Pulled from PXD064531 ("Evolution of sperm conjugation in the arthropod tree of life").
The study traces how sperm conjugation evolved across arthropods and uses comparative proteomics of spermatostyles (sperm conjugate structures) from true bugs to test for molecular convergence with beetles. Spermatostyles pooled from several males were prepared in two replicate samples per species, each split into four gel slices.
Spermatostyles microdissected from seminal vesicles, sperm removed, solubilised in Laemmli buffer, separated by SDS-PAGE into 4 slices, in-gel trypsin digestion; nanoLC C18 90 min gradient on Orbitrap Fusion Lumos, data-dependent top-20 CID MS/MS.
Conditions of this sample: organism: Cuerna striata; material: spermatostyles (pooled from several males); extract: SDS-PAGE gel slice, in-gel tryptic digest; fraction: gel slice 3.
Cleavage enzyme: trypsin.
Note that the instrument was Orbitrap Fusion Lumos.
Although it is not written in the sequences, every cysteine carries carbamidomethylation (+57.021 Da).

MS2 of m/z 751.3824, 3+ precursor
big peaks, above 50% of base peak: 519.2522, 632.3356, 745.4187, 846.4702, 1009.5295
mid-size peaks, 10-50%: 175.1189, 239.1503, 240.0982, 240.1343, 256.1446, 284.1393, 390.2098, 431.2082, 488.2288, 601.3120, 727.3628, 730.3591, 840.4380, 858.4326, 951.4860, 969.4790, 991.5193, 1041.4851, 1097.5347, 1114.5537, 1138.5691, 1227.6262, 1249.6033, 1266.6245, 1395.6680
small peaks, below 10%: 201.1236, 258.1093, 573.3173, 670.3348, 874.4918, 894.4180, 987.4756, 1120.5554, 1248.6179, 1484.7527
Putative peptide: QKPWFGIEQEYTLLETNR
Probability correct: 0.99
Elemental formula: C103H154N26O31
Explained intensity: 90%
Bond coverage: 10 of 17
Assignments:
y7 846.4702
y5 632.3356
y8 1009.5295
y6 745.4187
y4 519.2522
y9 1138.5691
int PW 284.1393
y3 390.2098
b9 1114.5537
b2-H2O 239.1503
b7-NH3 840.4380
int PWFG 488.2288
y10 1266.6245
int PWFGI 601.3120
b8-NH3 969.4790
b2-NH3 240.1343
b6-NH3 727.3628
int PWF 431.2082
y1 175.1189
b14-H2O++ 858.4326
y10-NH3 1249.6033
y11 1395.6680
int PWFGIE 730.3591
int PW-CO 256.1446
int EQ-H2O 240.0982
b9-NH3 1097.5347
y8-H2O 991.5193
y9-H2O 1120.5554
int EQ 258.1093
b5-NH3 670.3348
y10-H2O 1248.6179